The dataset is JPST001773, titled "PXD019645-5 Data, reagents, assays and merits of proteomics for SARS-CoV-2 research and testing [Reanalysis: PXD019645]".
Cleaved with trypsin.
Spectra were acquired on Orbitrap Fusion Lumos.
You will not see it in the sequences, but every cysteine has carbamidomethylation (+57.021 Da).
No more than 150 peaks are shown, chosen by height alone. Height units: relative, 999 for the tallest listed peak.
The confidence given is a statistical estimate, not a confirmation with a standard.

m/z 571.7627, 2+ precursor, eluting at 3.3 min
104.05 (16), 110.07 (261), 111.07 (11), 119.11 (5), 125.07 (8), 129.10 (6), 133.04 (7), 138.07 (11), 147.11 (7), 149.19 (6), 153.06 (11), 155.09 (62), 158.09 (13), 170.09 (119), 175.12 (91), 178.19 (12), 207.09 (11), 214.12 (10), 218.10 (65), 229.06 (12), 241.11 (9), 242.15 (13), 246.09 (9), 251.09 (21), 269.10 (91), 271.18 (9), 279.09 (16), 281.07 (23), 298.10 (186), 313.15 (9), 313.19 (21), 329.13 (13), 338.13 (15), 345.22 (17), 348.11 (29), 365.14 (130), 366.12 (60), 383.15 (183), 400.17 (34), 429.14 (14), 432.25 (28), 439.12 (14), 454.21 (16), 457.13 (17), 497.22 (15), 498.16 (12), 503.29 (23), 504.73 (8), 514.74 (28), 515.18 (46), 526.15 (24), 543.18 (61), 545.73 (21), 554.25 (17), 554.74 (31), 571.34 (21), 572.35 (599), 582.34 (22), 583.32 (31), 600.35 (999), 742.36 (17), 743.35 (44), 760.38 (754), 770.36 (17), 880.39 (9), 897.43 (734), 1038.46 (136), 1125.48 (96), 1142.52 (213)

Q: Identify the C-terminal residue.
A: It is arginine (R).

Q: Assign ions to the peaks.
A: M immonium 104.05; H immonium 110.07; H immonium+i 111.07; C(cam) immonium 133.04; y1-NH3 158.09; y1 175.12; a2 218.10; b2-NH3 229.06; b2 246.09; y2-NH3 271.18; int HC 298.10; int PASG 313.15; int CPA 329.13; y3 345.22; b3-H2O 365.14; b3-NH3 366.12; b3 383.15; int MHC 429.14; y4 432.25; y5 503.29; y9²⁺ 514.74; b4-NH3 526.15; b4 543.18; y6-H2O 582.34; y6-NH3 583.32; y6 600.35; y7-H2O 742.36; y7-NH3 743.35; y7 760.38; y8 897.43; p 1142.52

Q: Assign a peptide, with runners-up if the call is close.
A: NMHCPASGIR 0.99

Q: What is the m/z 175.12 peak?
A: The signal at m/z 175.12 is annotated y1: the last residue (R), charge 1+.